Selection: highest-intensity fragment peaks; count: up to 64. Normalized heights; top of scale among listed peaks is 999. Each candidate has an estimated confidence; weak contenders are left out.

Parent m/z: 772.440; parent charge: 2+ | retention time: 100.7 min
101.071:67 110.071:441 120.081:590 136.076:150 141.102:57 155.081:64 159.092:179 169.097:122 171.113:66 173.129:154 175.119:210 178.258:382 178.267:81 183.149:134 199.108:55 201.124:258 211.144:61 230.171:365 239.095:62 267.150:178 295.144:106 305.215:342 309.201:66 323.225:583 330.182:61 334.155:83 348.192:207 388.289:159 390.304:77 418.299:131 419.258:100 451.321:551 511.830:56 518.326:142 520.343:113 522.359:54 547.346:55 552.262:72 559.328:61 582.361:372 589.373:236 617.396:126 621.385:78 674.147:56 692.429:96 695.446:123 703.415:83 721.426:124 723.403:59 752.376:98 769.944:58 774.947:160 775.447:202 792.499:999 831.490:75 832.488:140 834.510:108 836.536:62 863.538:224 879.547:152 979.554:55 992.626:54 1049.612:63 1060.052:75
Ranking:
- TVFFWAPIMK(tmtpro) (99%)
Mods: a TMTpro tag on K10 | Formula: C71[13C]7H115N13[15N]2O15S | Share of listed intensity explained: 41% | Protein match: Mitochondrial pyruvate carrier 2 (Mpc2, Q9D023) | Taxon: Mus musculus | Measured neutral mass: 1542.865 Da | Residues the ladder does not order: T1-V2
Ion assignments:
101.071 67 unknown
110.071 441 unknown
120.081 590 imm. F
136.076 150 unknown
141.102 57 unknown
155.081 64 unknown
159.092 179 imm. W
169.097 122 unknown
171.113 66 unknown
173.129 154 a2
175.119 210 unknown
178.258 382 unknown
178.267 81 unknown
183.149 134 unknown
199.108 55 unknown
201.124 258 b2
211.144 61 unknown
230.171 365 unknown
239.095 62 unknown
267.150 178 unknown
295.144 106 unknown
305.215 342 cleaved tag
309.201 66 unknown
323.225 583 unknown
330.182 61 b3-H2O
334.155 83 unknown
348.192 207 b3
388.289 159 unknown
390.304 77 unknown
418.299 131 unknown
419.258 100 unknown
451.321 551 y1
511.830 56 unknown
518.326 142 unknown
520.343 113 unknown
522.359 54 unknown
547.346 55 unknown
552.262 72 internal-FFWA
559.328 61 unknown
582.361 372 y2
589.373 236 unknown
617.396 126 unknown
621.385 78 unknown
674.147 56 unknown
692.429 96 unknown
695.446 123 y3
703.415 83 unknown
721.426 124 unknown
723.403 59 unknown
752.376 98 b6
769.944 58 unknown
774.947 160 unknown
775.447 202 unknown
792.499 999 y4
831.490 75 unknown
832.488 140 unknown
834.510 108 unknown
836.536 62 unknown
863.538 224 y5
879.547 152 unknown
979.554 55 unknown
992.626 54 unknown
1049.612 63 y6
1060.052 75 unknown

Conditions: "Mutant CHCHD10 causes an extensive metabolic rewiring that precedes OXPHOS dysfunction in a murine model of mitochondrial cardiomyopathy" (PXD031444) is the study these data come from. The sample originates from Mus musculus. Sample conditions: material: heart. Proteins were cut into peptides with trypsin. The spectra come from Orbitrap Fusion Lumos, and fragmentation was by HCD.